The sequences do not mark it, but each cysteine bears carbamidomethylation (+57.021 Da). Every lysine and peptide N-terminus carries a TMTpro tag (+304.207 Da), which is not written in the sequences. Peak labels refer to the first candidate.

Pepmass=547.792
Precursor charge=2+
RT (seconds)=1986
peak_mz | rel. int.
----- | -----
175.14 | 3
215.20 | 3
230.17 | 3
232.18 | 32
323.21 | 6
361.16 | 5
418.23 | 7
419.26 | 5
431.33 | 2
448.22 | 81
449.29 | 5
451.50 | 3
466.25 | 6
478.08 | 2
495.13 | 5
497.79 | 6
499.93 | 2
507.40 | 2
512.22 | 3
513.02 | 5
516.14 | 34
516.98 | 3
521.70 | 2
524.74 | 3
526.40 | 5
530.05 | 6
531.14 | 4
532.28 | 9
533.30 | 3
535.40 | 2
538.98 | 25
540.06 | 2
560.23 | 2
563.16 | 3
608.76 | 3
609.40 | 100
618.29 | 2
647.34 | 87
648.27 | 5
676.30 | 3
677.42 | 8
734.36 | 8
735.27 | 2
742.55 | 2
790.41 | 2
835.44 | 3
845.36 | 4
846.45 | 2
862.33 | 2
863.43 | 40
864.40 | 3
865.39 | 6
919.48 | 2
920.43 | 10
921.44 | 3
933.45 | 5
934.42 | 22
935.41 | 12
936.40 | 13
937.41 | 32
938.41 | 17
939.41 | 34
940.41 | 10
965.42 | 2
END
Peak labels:
175.14	y1
232.18	y2
361.16	y3
419.26	b1
448.22	y4
449.29	y4 iso1
532.28	b2
533.30	b2 iso1
538.98	p-H2O(2+)
563.16	y5
647.34	b3
648.27	b3 iso1
676.30	y6
734.36	b4
735.27	b4 iso1
835.44	a5
845.36	b5-H2O
863.43	b5
864.40	b5 iso1
920.43	b6
921.44	b6 iso1
Ranked matches:
#1 NIDSEGR: firm
Formula: C38[13C]7H76N12[15N]2O17
Monoisotopic mass: 1093.5688 Da
Taxon: Homo sapiens
Precursor neutral mass: 1093.569 Da
Residues the ladder does not order: none

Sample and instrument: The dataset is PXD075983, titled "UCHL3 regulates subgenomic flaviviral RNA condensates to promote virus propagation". In terms of species, the sample is from Homo sapiens. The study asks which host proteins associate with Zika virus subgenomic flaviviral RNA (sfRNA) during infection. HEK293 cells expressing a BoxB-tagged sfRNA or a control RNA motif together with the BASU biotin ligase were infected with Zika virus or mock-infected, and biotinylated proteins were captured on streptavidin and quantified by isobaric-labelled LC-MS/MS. Conditions of this sample: strain: HEK293; material: streptavidin pulldown of cell lysate; extract: biotinylated proteins (BASU proximity labelling, streptavidin enrichment); mixed conditions: ZIKV sfRNA-BoxB or control RNA motif, Zika virus or mock infection. Protease: trypsin. Instrument used: Q Exactive HF. Fragmentation used: CID. Low-resolution MS/MS; allow 0.5 m/z on fragment masses.